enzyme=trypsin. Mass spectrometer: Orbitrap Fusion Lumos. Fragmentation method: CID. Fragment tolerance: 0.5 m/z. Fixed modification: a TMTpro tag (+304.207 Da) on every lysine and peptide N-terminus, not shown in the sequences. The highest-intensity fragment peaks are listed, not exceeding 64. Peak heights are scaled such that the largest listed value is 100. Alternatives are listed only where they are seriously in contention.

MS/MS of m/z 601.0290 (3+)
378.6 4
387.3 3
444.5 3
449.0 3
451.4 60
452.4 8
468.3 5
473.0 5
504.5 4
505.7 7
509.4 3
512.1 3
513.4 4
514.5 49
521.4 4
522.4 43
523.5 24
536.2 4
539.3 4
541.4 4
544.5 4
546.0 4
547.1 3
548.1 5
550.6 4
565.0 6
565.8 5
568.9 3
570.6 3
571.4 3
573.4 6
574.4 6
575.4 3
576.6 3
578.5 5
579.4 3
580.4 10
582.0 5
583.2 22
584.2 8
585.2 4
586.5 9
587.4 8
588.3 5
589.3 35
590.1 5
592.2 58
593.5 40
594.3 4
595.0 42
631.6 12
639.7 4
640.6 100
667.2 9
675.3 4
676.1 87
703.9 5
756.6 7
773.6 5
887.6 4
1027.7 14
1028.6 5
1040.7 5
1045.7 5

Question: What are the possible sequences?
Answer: EILLNGTYAAK, probability 99%

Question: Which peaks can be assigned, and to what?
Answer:
* 451.4 = y(1)+
* 452.4 = y(1)+ 13C
* 514.5 = b(7)-H2O++ or y(7)++
* 522.4 = y(2)+
* 593.5 = y(3)+
* 594.3 = y(3)+ 13C
* 595.0 = precursor-H2O+++
* 631.6 = b(9)-H2O++
* 640.6 = b(9)++
* 667.2 = b(10)-H2O++
* 676.1 = b(10)++
* 756.6 = y(4)+
* 773.6 = b(4)+
* 887.6 = b(5)+
* 1027.7 = b(7)-H2O+
* 1045.7 = b(7)+

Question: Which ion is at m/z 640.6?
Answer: Identity of m/z 640.6: b(9)++ - the first 9 residues (EILLNGTYA), charge 2+.

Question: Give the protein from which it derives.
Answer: non-specific serine/threonine protein kinase (SRPK, A0A6M3Q7C8), residues 689 to 699 (other genes whose proteins hold it: 1).

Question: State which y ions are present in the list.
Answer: y1, y2, y3 and y4.